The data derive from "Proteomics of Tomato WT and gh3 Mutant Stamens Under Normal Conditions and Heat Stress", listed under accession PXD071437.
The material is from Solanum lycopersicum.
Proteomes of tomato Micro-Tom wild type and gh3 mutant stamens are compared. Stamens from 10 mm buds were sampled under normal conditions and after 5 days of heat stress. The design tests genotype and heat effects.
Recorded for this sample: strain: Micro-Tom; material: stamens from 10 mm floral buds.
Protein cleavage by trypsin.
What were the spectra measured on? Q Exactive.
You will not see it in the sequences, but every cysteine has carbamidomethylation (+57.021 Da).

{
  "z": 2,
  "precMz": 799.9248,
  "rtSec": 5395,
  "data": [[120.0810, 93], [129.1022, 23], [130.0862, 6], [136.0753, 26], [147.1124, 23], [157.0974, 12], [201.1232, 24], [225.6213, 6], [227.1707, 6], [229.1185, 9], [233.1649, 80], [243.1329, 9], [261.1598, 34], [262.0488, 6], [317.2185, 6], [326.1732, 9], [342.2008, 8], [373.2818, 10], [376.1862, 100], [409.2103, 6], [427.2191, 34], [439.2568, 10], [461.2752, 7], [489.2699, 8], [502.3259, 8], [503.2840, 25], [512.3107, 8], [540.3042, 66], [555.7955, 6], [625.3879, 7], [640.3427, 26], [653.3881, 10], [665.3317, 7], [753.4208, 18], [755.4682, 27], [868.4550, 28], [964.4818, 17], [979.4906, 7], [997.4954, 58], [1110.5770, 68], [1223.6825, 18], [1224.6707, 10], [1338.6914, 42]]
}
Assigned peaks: 147.1124 = y1+ +K; 317.2185 = y3+ +GI; 503.2840 = y5+ +GE; 640.3427 = y6+ +H; 753.4208 = y7+ +L; 868.4550 = y8+ +D; 997.4954 = y9+ +E; 1110.5770 = y10+ +L; 555.7955 = y10++; 1338.6914 = y12+ +DI; 261.1598 = b2+ +FL; 376.1862 = b3+ +D; 489.2699 = b4+ +I; 129.1022 = y1-H2O+; 130.0862 = y1-NH3+; 979.4906 = y9-H2O+; 233.1649 = a2+; 461.2752 = a4+; 201.1232 = int. LD-CO; 229.1185 = int. LD; 243.1329 = int. LE; 342.2008 = int. LDI; 120.0810 = immonium F
Candidate peptides:
- FLDILEDLHGEGIK | 99%
PTMs: none
Elemental formula: C73H115N17O23
Error: -0.1 ppm
Intensity explained: 70%
Cleavages seen: 10 of 13
Order not fixed by the main ion series: F1-L2, G10-E11, G12-I13